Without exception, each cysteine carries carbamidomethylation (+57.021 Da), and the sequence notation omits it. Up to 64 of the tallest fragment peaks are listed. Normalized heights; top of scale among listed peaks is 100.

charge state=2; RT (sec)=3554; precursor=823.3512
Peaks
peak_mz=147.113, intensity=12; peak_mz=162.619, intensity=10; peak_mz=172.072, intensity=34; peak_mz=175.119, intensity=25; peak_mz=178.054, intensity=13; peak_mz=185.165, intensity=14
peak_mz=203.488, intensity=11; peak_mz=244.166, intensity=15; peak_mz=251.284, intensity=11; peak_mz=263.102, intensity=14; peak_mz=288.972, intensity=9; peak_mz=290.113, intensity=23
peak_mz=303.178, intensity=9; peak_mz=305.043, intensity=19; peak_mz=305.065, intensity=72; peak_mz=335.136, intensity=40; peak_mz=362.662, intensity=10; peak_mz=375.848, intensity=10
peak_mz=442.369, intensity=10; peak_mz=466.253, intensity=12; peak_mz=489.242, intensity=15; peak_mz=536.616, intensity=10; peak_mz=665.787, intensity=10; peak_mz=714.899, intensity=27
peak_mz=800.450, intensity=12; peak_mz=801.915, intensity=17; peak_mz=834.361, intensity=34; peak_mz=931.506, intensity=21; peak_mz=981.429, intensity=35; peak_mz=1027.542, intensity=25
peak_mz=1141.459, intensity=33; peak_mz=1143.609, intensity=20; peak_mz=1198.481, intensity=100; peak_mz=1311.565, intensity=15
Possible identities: {"GNYLGCFSEEGQER": "99%"}
Elemental formula: C68H100N20O26S
Error: +2.4 ppm
Bond coverage: 8 of 13
Peak annotations: b2 (172.072), y1 (175.119), b3 (335.136), y4 (489.242), y7 (834.361), y8 (981.429), y9 (1141.459), y10 (1198.481), y11 (1311.565)

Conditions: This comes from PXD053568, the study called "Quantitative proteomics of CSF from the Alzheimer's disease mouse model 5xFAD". Sample origin: Mus musculus. Conditions of this sample: material: cerebrospinal fluid. The proteins underwent trypsin digestion. Which instrument and fragmentation? Q Exactive HF and HCD.